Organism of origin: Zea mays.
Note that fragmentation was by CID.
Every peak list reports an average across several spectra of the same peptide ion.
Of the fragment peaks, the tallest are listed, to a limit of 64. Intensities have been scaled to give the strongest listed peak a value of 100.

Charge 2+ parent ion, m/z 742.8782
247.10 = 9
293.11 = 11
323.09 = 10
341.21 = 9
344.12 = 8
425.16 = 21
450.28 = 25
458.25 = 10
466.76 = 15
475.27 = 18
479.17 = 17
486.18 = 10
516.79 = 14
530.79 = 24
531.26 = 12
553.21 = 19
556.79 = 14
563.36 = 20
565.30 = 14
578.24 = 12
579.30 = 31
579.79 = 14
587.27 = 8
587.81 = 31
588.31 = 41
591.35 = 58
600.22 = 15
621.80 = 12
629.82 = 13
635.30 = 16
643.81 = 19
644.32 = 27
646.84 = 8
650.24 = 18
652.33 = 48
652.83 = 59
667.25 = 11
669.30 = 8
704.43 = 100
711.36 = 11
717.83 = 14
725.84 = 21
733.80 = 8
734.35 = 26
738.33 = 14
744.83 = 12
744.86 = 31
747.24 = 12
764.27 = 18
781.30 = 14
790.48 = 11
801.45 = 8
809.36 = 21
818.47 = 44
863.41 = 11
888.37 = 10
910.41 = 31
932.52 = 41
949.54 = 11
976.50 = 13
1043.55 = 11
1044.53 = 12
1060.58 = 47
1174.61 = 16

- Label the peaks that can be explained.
  425.16 y3, 553.21 y4, 667.25 y5, 781.30 y6, 341.21 b3, 591.35 b5, 704.43 b6, 818.47 b7, 932.52 b8, 466.76 b8++, 1060.58 b9, 530.79 b9++, 1174.61 b10, 587.81 b10++, 652.33 b11++, 293.11 y2-H2O, 650.24 y5-NH3, 764.27 y6-NH3, 801.45 b7-NH3, 458.25 b8-NH3++, 1043.55 b9-NH3, 579.30 b10-NH3++, 643.81 b11-NH3++, 563.36 a5, 790.48 a7, 734.35 parent-NH3++, 486.18 int NQNE, 579.79 b10-NH3++ 13C, 588.31 b10++ 13C, 644.32 b11-NH3++ 13C, 652.83 b11++ 13C

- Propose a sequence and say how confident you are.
  ILNHLINNQNEY (confidence 0.99)

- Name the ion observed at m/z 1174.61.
  The ion b10 gives the peak at m/z 1174.61; it corresponds to the first 10 residues (ILNHLINNQN), charge 1+.